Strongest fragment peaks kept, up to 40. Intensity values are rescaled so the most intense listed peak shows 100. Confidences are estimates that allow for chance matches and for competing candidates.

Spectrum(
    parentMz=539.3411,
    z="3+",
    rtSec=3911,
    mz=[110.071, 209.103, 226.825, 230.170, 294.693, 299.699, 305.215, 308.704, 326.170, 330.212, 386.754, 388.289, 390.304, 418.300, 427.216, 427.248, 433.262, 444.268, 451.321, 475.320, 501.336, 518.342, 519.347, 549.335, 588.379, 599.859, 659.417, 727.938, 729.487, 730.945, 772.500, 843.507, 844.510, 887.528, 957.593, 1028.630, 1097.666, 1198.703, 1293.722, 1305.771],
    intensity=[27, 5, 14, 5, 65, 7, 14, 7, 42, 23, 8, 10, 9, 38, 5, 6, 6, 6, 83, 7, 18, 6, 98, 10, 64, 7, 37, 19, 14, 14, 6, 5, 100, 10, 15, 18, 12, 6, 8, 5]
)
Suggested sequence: [+304.2071]-ITPIDIAHK[+304.2071]
Confidence: 99%
Mods: a TMTpro tag on the N-terminus and a TMTpro tag on K9 | Formula: C62[13C]14H128N14[15N]4O19 | Matched intensity: 86% | Source protein: Cell division protein DivIVA homologue (Bd0464, Q6MQK2) | Position in protein: 3-11 | Measured neutral mass: 1615.001 Da | Order not fixed by the main ion series: P3-I4
Fragment annotation:
- 451.321: y1
- 588.379: y2
- 294.693: y2^2
- 659.417: y3
- 330.212: y3^2
- 772.500: y4
- 386.754: y4^2
- 887.528: y5
- 444.268: y5^2
- 1097.666: y7
- 549.335: y7^2
- 1198.703: y8
- 599.859: y8^2
- 418.300: b1
- 519.347: b2
- 729.487: b4
- 844.510: b5
- 957.593: b6
- 1028.630: b7
- 501.336: b2-18
- 390.304: a1
- 209.103: int AH
- 326.170: int PID
- 427.216: int TPID
- 110.071: imm(H)
- 305.215: cleaved tag

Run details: Biological source: Bdellovibrio bacteriovorus HD100. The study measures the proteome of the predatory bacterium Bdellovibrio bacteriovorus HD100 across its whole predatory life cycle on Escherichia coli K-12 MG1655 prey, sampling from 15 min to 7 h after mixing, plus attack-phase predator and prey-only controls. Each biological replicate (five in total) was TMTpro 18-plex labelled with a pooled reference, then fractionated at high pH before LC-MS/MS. Sample details: strain: HD100 and K-12 MG1655; material: cell pellet; genotype: wild type; medium: Ca/HEPES buffer. Enzyme used for proteolysis: trypsin. What were the spectra measured on? Orbitrap Fusion Lumos.